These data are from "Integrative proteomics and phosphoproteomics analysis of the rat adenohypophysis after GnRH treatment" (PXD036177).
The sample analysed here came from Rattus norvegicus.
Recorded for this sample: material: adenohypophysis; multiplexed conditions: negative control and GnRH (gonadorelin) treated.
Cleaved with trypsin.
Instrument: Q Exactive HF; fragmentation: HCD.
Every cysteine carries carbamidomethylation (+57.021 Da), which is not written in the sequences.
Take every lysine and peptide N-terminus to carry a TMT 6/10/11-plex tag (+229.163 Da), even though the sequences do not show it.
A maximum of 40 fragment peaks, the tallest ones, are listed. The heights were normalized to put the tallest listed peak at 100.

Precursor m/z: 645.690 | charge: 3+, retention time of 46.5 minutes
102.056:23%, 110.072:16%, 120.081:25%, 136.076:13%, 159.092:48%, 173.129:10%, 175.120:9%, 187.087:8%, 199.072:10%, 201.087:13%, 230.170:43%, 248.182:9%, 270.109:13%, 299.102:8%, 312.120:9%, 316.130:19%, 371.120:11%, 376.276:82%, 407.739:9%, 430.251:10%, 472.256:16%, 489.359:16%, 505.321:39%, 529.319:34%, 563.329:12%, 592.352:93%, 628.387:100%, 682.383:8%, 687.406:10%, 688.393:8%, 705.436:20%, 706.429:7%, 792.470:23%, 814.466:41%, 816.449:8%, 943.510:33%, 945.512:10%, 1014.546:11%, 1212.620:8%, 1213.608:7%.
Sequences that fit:
- EAVVWEAESLSEK [near certain, 99%]
Cleavages seen: 11 of 12; Residues the ladder does not order: E1-A2
Assignments: immonium E at 102.056, immonium W at 159.092, internal EA at 201.087, cleaved tag at 230.170, internal WE at 316.130, y1 at 376.276, b2 at 430.251, y2 at 505.321, b3 at 529.319, y3 at 592.352, b4 at 628.387, y4 at 705.436, y5 at 792.470, b5 at 814.466, b6 at 943.510, b7 at 1014.546, b9-H2O at 1212.620